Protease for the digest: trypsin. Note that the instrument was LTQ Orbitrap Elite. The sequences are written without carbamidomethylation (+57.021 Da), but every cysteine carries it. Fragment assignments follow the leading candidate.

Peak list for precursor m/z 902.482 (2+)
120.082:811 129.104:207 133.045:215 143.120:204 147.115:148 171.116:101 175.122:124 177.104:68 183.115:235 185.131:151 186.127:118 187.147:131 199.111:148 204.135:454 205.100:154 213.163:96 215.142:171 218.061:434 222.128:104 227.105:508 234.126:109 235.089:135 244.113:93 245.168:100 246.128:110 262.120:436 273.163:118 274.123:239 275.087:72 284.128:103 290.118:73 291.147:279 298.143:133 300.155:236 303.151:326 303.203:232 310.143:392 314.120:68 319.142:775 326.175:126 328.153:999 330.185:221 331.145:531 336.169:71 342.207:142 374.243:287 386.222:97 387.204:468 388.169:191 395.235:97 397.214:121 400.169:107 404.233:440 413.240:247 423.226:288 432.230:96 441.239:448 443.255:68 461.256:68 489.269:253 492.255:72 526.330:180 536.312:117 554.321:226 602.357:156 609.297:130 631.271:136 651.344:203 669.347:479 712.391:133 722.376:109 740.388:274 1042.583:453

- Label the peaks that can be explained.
  * 147.115 = y(1)
* 204.135 = y(2)
* 303.203 = y(3)
* 374.243 = y(4)
* 489.269 = y(5)
* 602.357 = y(6)
* 1042.583 = y(10)
* 262.120 = b(3)
* 319.142 = b(4)
* 432.230 = b(5)
* 129.104 = y(1)-H2O
* 186.127 = y(2)-H2O
* 244.113 = b(3)-H2O
* 631.271 = b(7)-H2O
* 234.126 = a(3)
* 291.147 = a(4)
* 404.233 = a(5)
* 300.155 = int. LDA
* 310.143 = int. PET-H2O
* 328.153 = int. PET
* 331.145 = int. GIC
* 342.207 = int. LLD
* 388.169 = int. GICG
* 397.214 = int. GIPE
* 413.240 = int. LLDA
* 441.239 = int. IPET
* 443.255 = int. TLLD
* 554.321 = int. PETLL
* 669.347 = int. PETLLD
* 120.082 = Imm-F
* 133.045 = Imm-C(cam)

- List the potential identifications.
  * GGFGICGIPETLLDAVGK [99%]

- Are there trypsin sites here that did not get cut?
  No missed sites.

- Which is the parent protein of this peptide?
  Succinyl-CoA:3-ketoacid-coenzyme A transferase (CSKR_114083, A0A8T1MA11, Clonorchis sinensis), residues 55 to 72.

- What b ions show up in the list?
  b3, b4 and b5.